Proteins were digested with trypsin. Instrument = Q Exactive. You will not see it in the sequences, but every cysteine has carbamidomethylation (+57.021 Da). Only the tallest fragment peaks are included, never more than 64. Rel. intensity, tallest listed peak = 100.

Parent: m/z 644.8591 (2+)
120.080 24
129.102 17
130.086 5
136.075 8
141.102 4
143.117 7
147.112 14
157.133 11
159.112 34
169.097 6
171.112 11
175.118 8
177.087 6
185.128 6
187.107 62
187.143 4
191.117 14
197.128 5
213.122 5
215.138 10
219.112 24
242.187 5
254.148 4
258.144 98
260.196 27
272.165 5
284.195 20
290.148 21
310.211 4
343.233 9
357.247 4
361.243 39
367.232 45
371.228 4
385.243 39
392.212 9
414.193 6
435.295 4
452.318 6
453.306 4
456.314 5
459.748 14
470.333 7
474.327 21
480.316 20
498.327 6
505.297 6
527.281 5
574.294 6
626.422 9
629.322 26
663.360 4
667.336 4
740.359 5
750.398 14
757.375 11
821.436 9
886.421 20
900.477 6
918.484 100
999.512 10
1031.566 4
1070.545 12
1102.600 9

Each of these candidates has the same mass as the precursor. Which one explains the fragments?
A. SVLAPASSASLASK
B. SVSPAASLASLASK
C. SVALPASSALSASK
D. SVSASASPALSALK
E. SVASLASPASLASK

Choose C, SVALPASSALSASK.

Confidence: high
Interpreted peaks: 147.112 [y1], 392.212 [y4], 505.297 [y5], 663.360 [y7], 750.398 [y8], 821.436 [y9], 918.484 [y10], 459.748 [y10++], 1031.566 [y11], 1102.600 [y12], 187.107 [b2], 258.144 [b3], 371.228 [b4], 129.102 [y1-H2O], 130.086 [y1-NH3], 900.477 [y10-H2O], 169.097 [b2-H2O], 159.112 [a2], 343.233 [a4], 143.117 [int. VA-CO], 157.133 [int. AL-CO], 171.112 [int. VA], 185.128 [int. AL], 284.195 [int. VAL], 527.281 [int. PASSAL]
Probably co-isolated: FAALEQPEVER, charge 2, m/z 644.83; its peaks: 175.118 [y1], 219.112 [b2], 290.148 [b3], 629.322 [y5], 886.421 [b8], 999.512 [y8], 1070.545 [y9]